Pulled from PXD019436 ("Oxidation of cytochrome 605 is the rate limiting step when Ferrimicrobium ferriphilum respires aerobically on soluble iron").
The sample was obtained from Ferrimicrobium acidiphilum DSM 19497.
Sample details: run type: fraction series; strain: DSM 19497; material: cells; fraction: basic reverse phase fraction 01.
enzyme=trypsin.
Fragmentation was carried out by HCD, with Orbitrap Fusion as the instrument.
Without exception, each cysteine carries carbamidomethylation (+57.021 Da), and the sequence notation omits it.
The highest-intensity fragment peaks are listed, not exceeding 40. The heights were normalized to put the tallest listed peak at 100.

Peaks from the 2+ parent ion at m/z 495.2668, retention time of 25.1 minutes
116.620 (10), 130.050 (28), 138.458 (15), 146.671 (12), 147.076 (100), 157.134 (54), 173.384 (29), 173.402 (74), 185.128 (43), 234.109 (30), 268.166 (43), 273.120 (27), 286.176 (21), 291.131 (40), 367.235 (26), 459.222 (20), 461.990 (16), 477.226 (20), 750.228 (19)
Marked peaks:
130.050: y1-NH3
147.076: y1
157.134: a2
185.128: b2
234.109: y2
268.166: b3-H2O
273.120: y3-H2O
286.176: b3
291.131: y3
367.235: b4-H2O
459.222: y5-H2O
477.226: y5
Putative peptide: ALTVQSVGSQ
Chance of being right: 0.99
Other contenders: none
Modified residues: none
Elemental formula: C41H72N12O16
Theoretical neutral mass: 988.5189 Da
Precursor error: +0.1 ppm
Explained intensity: 72%
Bonds covered: 6 of 9
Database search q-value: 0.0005
From protein: Foldase protein PrsA (prsA, A0A0D8FUV8)
Termini: one end was not made by the enzyme
Order not fixed by the main ion series: A1-L2, V4-Q5, S6-V7